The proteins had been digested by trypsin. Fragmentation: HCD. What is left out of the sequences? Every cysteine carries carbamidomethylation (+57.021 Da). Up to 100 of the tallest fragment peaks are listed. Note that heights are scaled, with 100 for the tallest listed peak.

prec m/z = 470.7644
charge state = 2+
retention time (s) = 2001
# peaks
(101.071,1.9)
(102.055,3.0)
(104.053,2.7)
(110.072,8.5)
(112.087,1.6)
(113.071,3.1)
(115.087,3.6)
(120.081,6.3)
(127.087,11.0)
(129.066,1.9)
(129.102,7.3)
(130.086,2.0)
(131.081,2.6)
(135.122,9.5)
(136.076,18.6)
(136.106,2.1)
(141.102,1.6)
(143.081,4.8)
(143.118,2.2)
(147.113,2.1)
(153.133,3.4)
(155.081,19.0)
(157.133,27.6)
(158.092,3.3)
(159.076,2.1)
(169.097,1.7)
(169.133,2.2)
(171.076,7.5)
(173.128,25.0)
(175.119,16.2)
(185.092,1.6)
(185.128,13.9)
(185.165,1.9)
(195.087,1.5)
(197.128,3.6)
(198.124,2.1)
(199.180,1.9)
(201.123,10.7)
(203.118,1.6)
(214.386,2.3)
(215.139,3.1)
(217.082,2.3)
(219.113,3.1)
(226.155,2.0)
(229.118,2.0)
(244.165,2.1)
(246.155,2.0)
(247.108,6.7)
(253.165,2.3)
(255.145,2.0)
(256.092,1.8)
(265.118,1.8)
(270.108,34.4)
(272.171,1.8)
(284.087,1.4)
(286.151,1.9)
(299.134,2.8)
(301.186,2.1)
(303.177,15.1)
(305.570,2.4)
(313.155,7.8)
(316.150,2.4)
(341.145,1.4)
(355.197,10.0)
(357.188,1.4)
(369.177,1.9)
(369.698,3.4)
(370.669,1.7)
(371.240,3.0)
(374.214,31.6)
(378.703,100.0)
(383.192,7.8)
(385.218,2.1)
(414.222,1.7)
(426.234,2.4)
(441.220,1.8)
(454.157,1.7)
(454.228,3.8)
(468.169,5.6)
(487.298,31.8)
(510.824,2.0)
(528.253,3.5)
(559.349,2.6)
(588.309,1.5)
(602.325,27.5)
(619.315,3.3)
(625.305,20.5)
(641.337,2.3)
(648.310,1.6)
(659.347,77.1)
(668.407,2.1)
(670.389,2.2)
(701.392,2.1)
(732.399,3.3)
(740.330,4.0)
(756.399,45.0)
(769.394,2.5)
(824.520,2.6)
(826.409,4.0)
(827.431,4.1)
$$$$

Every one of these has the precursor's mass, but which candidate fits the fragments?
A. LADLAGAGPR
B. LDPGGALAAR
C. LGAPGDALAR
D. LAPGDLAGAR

LAPGDLAGAR, candidate D.

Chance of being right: 0.99
Peak labels: 175.12 (y1); 246.16 (y2); 303.18 (y3); 374.21 (y4); 487.30 (y5); 602.33 (y6); 659.35 (y7); 756.40 (y8); 378.70 (y8++); 827.43 (y9); 414.22 (y9++); 185.13 (b2); 454.23 (b5); 158.09 (y1-NH3); 286.15 (y3-NH3); 357.19 (y4-NH3); 641.34 (y7-H2O); 369.70 (y8-H2O++); 157.13 (a2); 426.23 (a5); 101.07 (internal-AG-CO); 127.09 (internal-PG-CO); 129.07 (internal-AG); 141.10 (internal-AP-CO); 155.08 (internal-PG); 169.10 (internal-AP); 201.12 (internal-DL-CO); 229.12 (internal-DL); 270.11 (internal-PGD); 341.15 (internal-APGD); 383.19 (internal-PGDL); 112.09 (imm(R-NH3))